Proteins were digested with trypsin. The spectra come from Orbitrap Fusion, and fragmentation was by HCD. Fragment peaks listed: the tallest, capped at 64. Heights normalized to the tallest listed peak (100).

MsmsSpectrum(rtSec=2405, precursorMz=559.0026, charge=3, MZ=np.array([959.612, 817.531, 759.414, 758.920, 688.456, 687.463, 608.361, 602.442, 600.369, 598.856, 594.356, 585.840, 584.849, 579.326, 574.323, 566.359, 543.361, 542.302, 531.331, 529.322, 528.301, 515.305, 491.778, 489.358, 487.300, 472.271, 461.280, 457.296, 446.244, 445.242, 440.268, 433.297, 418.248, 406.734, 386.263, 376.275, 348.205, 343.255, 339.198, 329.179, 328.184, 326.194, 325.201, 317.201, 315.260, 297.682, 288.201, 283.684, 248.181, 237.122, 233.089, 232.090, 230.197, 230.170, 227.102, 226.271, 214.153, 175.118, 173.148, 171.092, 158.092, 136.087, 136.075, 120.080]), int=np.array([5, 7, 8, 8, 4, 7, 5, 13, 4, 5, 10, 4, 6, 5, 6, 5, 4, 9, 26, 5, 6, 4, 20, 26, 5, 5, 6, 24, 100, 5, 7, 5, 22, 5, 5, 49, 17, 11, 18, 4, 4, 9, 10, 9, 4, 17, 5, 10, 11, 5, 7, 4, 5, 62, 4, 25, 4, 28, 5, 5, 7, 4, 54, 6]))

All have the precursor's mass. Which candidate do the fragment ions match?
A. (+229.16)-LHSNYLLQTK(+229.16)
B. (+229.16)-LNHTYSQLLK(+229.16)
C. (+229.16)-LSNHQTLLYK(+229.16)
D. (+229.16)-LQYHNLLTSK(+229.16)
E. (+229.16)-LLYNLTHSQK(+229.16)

Choose B, (+229.16)-LNHTYSQLLK(+229.16). Match counts for b and y ions: 2 for A, 9 for B, 2 for C, 2 for D and 2 for E.

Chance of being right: 0.99
Fragment annotation: y1 (376.275), y2 (489.358), y3 (602.442), y5 (817.531), b1 (343.255), b2 (457.296), b3 (594.356), b3++ (297.682), b4++ (348.205), b2-NH3 (440.268), b4-H2O++ (339.198), a1 (315.260), a3 (566.359), internal SQL (329.179), immonium Y (136.075), cleaved tag (230.170)